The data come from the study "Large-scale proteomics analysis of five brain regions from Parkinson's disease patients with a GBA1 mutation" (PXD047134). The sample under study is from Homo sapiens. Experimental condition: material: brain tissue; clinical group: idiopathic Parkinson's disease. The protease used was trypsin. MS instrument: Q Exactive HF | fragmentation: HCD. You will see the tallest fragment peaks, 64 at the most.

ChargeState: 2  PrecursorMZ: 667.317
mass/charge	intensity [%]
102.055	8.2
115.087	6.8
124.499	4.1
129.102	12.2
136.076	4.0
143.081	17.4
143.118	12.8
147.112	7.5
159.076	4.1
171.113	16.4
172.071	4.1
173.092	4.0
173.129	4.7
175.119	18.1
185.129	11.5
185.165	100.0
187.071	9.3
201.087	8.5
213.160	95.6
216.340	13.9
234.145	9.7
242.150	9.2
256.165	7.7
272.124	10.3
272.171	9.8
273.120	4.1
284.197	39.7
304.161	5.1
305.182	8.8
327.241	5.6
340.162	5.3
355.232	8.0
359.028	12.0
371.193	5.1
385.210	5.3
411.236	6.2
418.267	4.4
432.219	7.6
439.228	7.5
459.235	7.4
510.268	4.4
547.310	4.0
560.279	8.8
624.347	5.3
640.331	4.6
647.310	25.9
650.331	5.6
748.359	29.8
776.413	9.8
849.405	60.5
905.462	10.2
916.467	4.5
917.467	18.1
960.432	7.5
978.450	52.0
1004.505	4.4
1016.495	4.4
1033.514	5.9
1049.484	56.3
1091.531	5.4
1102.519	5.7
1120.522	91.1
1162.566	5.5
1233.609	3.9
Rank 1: GGGEQETQELASK
How sure: 0.90
Molecular formula: C53H88N16O24 | Calculated mass: 1332.6157 Da | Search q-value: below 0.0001 | Source protein: Transcriptional regulator protein Pur-beta (PURB, Q96QR8) | Residues: 25-37 | Organism: Homo sapiens | Neutral mass: 1332.619 Da
Peak annotations: y1 (147.11), y2 (234.15), y3 (305.18), y4 (418.27), y5 (547.31), y7 (776.41), y8 (905.46), y9 (1033.51), y10 (1162.57), b3 (172.07), y1-H2O (129.10), y9-NH3 (1016.50), immonium E (102.06)